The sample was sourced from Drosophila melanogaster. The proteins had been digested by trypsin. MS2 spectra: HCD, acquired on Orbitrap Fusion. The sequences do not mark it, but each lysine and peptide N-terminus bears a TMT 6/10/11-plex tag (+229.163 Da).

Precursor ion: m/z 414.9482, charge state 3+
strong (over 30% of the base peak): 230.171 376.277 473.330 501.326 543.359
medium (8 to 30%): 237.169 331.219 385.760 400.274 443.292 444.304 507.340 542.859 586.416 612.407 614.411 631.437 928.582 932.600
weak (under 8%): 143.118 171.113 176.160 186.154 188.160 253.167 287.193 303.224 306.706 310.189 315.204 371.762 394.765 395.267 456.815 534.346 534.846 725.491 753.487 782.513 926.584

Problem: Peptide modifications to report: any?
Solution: Modifications to report: none.

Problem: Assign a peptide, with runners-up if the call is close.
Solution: TLGLRPK, 99%

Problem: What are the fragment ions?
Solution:
int(LG-CO) 143.118
int(LG) 171.113
cleaved tag 230.171
y2²⁺ 237.169
a1 303.224
y3-NH3²⁺ 306.706
b1 331.219
y4²⁺ 371.762
y1 376.277
b5²⁺ 385.760
y5²⁺ 400.274
b2 444.304
y6²⁺ 456.815
y2 473.330
b3 501.326
a4 586.416
y3-NH3 612.407
b4 614.411
y4-NH3 725.491
b5-NH3 753.487
y5-NH3 782.513

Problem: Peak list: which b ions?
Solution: b1, b2, b3, b4 and b5.

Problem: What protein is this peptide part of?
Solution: AT09463p (Khkl1, Q8T3Q7), residues 224 to 230; the same sequence is also encoded elsewhere (other genes: 2).